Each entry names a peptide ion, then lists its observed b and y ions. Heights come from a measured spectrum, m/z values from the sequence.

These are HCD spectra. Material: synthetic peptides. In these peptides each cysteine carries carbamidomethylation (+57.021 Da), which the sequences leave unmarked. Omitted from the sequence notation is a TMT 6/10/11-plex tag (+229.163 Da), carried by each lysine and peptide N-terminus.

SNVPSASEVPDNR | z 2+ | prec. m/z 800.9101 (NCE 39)
175.119 13 y1
289.162 100 y2
317.202 13 b1
404.189 2 y3
431.245 49 b2
444.215 1 y8 2+
501.242 14 y4
530.314 43 b3
600.310 14 y5
627.366 1 b4
714.398 4 b5
729.353 1 y6
785.435 4 b6
816.385 2 y7
872.468 4 b7
887.422 2 y8
974.454 3 y9
1001.510 14 b8
1071.506 30 y10
1100.578 8 b9
1170.575 3 y11
1284.618 3 y12
1312.658 7 b11

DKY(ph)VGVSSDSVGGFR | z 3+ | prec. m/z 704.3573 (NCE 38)
175.119 43 y1
322.187 5 y2
345.197 40 b1
351.731 18 b2 2+
379.209 8 y3
436.230 19 y4
473.246 26 b3 2+
522.780 34 b4 2+
535.299 8 y5
551.291 52 b5 2+
600.825 35 b6 2+
622.331 100 y6
644.341 6 b7 2+
737.358 14 y7
745.371 52 b9 2+
788.887 17 b10 2+
824.390 23 y8
866.932 8 b12 2+
883.937 22 y14 2+
895.442 9 b13 2+
911.422 49 y9
968.977 22 b14 2+
1010.490 8 y10
1044.553 3 b4
1067.512 32 y11
1166.580 8 y12

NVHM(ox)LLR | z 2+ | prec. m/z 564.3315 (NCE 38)
175.119 100 y1
288.203 6 y2
344.213 41 b1
364.192 47 b4 2+
401.287 11 y3
420.734 23 b5 2+
443.282 46 b2
477.276 6 b6 2+
580.340 37 b3
685.381 3 y5
727.376 7 b4
784.450 3 y6
840.460 6 b5
953.544 6 b6

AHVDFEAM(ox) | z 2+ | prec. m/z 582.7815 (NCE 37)
166.053 57 y1
237.090 31 y2
301.207 14 b1
326.684 100 b4 2+
400.219 17 b5 2+
438.266 62 b2
464.740 16 b6 2+
537.335 22 b3
652.362 88 b4
799.430 22 b5
928.473 29 b6
999.510 6 b7

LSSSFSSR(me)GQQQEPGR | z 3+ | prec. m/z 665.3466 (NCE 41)
175.119 39 y1
232.140 4 y2
329.193 100 y3
343.254 17 b1
430.286 11 b2
458.236 8 y4
517.318 9 b3
586.294 7 y5
604.350 29 b4
640.843 8 b10 2+
695.845 3 y12 2+
704.873 13 b11 2+
714.353 9 y6
751.419 14 b5
768.902 17 b12 2+
782.877 4 y14 2+
826.393 16 y15 2+
833.423 20 b13 2+
838.451 12 b6
842.411 6 y7
899.433 31 y8
910.460 11 b15 2+
925.483 4 b7

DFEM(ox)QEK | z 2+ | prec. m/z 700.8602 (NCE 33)
345.197 100 b1
376.276 89 y1
492.266 31 b2
505.318 29 y2
621.308 86 b3
633.377 39 y3
768.344 8 b4
780.412 23 y4
896.402 7 b5
909.455 10 y5
1025.445 12 b6
1056.523 17 y6

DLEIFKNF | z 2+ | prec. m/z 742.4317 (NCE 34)
345.197 100 b1
458.281 28 b2
587.324 95 b3
602.871 65 b6 2+
637.387 39 y3
659.892 72 b7 2+
700.408 59 b4
784.456 44 y4
847.476 34 b5
897.540 34 y5
1026.582 27 y6
1139.666 29 y7

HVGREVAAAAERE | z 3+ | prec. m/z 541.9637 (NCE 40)
148.060 13 y1
304.162 17 y2
340.214 20 b4 2+
404.735 100 b5 2+
454.269 44 b6 2+
489.788 71 b7 2+
504.241 28 y4
525.306 74 b8 2+
560.825 72 b9 2+
575.278 43 y5
596.343 28 b10 2+
646.315 49 y6
660.865 25 b11 2+
717.353 78 y7
808.463 13 b5
816.421 32 y8

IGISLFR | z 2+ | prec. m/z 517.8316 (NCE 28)
175.119 100 y1
322.187 6 y2
343.254 49 b1
400.276 13 b2
513.360 26 b3
522.303 9 y4
600.392 41 b4
635.388 6 y5
692.409 74 y6
713.476 91 b5
860.544 74 b6

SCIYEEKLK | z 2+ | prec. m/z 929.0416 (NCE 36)
317.202 26 b1
376.276 100 y1
477.233 60 b2
488.334 16 y4 2+
489.360 30 y2
590.317 50 b3
634.387 8 y6 2+
684.865 27 b7 2+
741.407 20 b8 2+
753.380 27 b4
770.944 18 y8 2+
846.618 48 y3
882.423 43 b5
975.660 38 y4
1011.465 33 b6
1104.703 41 y5
1267.766 62 y6
1368.723 39 b7
1380.850 16 y7
1481.807 17 b8
1540.881 14 y8